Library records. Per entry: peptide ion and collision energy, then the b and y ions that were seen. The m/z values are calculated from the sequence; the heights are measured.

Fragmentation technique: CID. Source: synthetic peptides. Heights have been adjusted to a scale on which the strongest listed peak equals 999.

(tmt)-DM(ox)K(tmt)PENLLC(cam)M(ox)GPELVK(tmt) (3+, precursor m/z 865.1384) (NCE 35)
376.276 599 y1
475.344 599 y2
538.297 200 b5++
588.428 400 y3
589.809 200 y8++
595.318 200 b6++
651.860 400 b7++
708.402 999 b8++
788.417 999 b9++
814.524 799 y5
849.490 200 b3
871.545 599 y6
872.962 400 y13++
890.446 599 b11++
1003.494 400 b13++
1018.580 200 y7
1060.036 400 b14++
1109.570 599 b15++
1125.109 400 y15++
1178.611 400 y8
1415.797 200 b8

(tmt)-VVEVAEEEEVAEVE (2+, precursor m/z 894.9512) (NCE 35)
447.209 250 y4
557.350 375 b3
656.418 250 b4
727.455 250 b5
856.498 500 b6
985.540 375 b7
1114.583 250 b8
1243.625 624 b9
1342.694 999 b10
1413.731 500 b11
1542.774 375 b12

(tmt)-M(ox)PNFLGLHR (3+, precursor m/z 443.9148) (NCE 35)
175.119 30 y1
213.135 20 y3++
241.645 50 y4++
298.187 80 y5++
312.178 70 y2
371.722 40 y6++
377.206 90 b1
425.262 110 y3
428.743 20 y7++
477.269 10 y8++
482.283 999 y4
578.313 70 b8++
588.301 150 b3
595.367 200 y5
735.370 320 b4
742.436 50 y6
848.454 20 b5
905.475 20 b6

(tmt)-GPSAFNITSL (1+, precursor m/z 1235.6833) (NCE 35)
471.276 80 b3
542.314 210 b4
689.382 270 b5
803.425 999 b6
916.509 879 b7
949.499 90 y9
1017.557 579 b8
1104.589 390 b9

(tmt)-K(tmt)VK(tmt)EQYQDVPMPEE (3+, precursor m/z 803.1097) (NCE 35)
374.156 220 y3
505.196 10 y4
586.902 10 b4++
602.249 160 y5
650.931 10 b5++
701.317 40 y6
732.463 20 b6++
854.006 440 b8++
903.540 959 b9++
952.066 30 b10++
1017.587 999 b11++
1130.634 20 b13++

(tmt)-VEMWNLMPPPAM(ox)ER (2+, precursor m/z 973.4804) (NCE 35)
458.281 91 b2
589.322 91 b3
716.340 45 y6
775.401 91 b4
813.392 726 y7
889.444 227 b5
944.433 182 y8
1002.528 454 b6
1057.517 45 y9
1133.568 999 b7
1171.560 45 y10
1230.621 45 b8

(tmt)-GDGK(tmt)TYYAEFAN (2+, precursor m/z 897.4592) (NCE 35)
402.219 240 b2
459.240 20 b3
540.808 70 b6++
622.340 210 b7++
657.858 240 b8++
714.309 10 y6
722.380 999 b9++
795.914 939 b10++
816.498 30 b4
831.432 759 b11++
917.546 10 b5
1080.609 40 b6
1243.672 50 b7
1314.709 30 b8
1392.700 140 y10
1443.752 30 b9

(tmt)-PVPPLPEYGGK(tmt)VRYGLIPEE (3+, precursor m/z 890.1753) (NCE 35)
374.156 90 y3
426.291 250 b2
733.481 90 b5
745.432 10 y11++
773.943 30 y12++
797.474 30 b11++
830.534 20 b6
847.008 110 b12++
855.475 110 y13++
925.059 30 b13++
959.576 80 b7
968.523 190 y15++
976.510 40 y8
1025.065 20 y16++
1035.101 40 b15++
1073.591 100 y17++
1075.578 30 y9
1091.643 290 b16++
1122.117 609 y18++
1122.640 999 b8
1148.185 539 b17++
1171.651 40 y19++
1546.879 20 y12
1709.942 10 y13
1936.038 20 y15

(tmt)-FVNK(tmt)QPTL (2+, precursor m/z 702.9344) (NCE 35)
233.150 10 y2
330.202 50 y3
377.239 140 b1
474.308 180 b4++
476.307 100 b2
538.337 999 b5++
586.863 40 b6++
590.350 60 b3
637.387 500 b7++
815.519 70 y5
929.562 160 y6
947.608 70 b4
1028.630 150 y7
1075.666 190 b5

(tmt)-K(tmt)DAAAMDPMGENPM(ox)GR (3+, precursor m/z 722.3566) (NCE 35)
351.731 250 b2++
387.250 50 b3++
422.768 100 b4++
458.287 150 b5++
502.718 50 y9++
523.807 100 b6++
581.321 999 b7++
590.271 75 y5
629.847 25 b8++
695.367 125 b9++
776.336 50 y7
788.399 100 b11++
844.529 25 b4
845.421 75 b12++
915.566 25 b5
1004.429 450 y9
1161.634 50 b7

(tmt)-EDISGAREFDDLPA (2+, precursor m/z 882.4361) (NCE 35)
359.213 30 b1
474.240 110 b2
544.283 10 b8++
587.324 10 b3
617.817 10 b9++
674.356 40 b4
675.330 290 b10++
731.377 20 b5
732.844 999 b11++
789.386 240 b12++
802.414 20 b6
806.357 10 y7
837.912 60 b13++
958.516 30 b7
1090.516 10 y10
1177.548 30 y11
1290.632 80 y12
1349.653 10 b10
1405.659 20 y13
1464.680 40 b11
1577.765 50 b12

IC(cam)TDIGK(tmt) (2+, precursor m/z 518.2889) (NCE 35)
274.122 220 b2
375.170 60 b3
376.276 100 y1
381.732 10 y5++
433.297 999 y2
461.747 90 y6++
490.197 220 b4
546.381 170 y3
603.281 420 b5
660.302 50 b6
661.408 190 y4
762.456 599 y5

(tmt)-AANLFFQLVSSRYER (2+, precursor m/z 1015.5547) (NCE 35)
301.207 50 b1
304.162 10 y2
372.244 90 b2
448.733 20 y7++
467.225 80 y3
486.287 230 b3
599.371 260 b4
623.326 40 y4
642.838 20 y10++
710.358 30 y5
716.373 40 y11++
746.440 280 b5
772.915 60 y12++
782.446 150 b12++
797.390 70 y6
829.936 50 y13++
863.978 80 b13++
865.455 90 y14++
893.508 160 b6
896.458 40 y7
928.499 999 b14++
1021.567 160 b7
1134.651 210 b8
1137.601 20 y9
1233.719 250 b9
1284.670 60 y10
1320.751 50 b10
1407.783 10 b11
1431.738 50 y11
1544.822 20 y12
1563.885 50 b12
1658.865 10 y13
1726.948 20 b13
1855.990 220 b14

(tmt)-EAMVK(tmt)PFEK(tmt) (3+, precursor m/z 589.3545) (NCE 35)
188.642 10 y1++
359.213 150 b1
375.223 30 y4++
376.276 170 y1
430.250 90 b2
505.318 90 y2
509.312 999 b5++
553.852 200 y5++
557.838 50 b6++
561.290 140 b3
603.387 100 y6++
631.373 110 b7++
652.387 60 y3
660.359 160 b4
668.907 160 y7++
695.894 250 b8++
704.425 280 y8++
749.440 709 y4
1017.617 40 b5
1106.697 20 y5